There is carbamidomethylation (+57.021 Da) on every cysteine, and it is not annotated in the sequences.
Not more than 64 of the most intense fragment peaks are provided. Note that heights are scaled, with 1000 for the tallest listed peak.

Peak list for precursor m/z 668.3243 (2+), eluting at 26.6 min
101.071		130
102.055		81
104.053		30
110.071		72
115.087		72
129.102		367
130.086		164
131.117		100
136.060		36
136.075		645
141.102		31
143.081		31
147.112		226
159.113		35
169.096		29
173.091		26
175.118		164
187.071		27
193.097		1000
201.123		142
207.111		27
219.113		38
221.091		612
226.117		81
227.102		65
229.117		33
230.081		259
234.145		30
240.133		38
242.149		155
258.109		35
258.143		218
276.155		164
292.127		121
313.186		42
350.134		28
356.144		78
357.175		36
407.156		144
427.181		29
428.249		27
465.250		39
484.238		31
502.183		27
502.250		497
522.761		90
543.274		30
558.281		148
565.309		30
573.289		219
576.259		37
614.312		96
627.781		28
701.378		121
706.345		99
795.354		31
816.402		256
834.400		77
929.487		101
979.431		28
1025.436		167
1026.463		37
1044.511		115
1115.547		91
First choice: GYADIDKAPEEK - 99%
PTMs: none; Chemical formula: C58H90N14O22; Share of listed intensity explained: 75%; Cleavages seen: 9 of 11; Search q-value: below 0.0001; Organism: Phaeocystis antarctica; Observed mass: 1334.634 Da
Fragment ions:
| m/z | ion |
|---|---|
| 193.097 | a2 |
| 136.075 | immonium Y |
| 221.091 | b2 |
| 502.250 | y4 |
| 129.102 | y1-18 |
| 816.402 | y7 |
| 147.112 | y1 |
| 573.289 | y5 |
| 258.143 | y2-18 |
| 130.086 | y1-17 |
| 276.155 | y2 |
| 558.281 | y10^2+ |
| 407.156 | b4 |
| 201.123 | internal DI-28 |
| 292.127 | b3 |
| 701.378 | y6 |
| 1044.511 | y9 |
| 929.487 | y8 |
| 1115.547 | y10 |
| 522.761 | y9^2+ |
| 102.055 | immonium E |
| 356.144 | internal PEE |
| 834.400 | b8 |
| 227.102 | internal PE |
| 465.250 | y8^2+ |
| 229.117 | internal DI |
| 141.102 | internal AP-28 |
| 484.238 | y4-18 |
| 169.096 | internal AP |
| 427.181 | internal APEE |
| 350.134 | internal YAD |
| 187.071 | internal AD |
| 428.249 | internal IDKA |

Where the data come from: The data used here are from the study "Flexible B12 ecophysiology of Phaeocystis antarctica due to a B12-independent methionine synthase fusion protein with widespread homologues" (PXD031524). Derived from Phaeocystis antarctica. Tryptic digests of culture proteins; trap and C18 reverse-phase nano-LC (140 min gradient) on a Q Exactive Orbitrap, data-dependent top-10 MS2, label-free. The peptides result from digestion with trypsin. Data acquired on Q Exactive.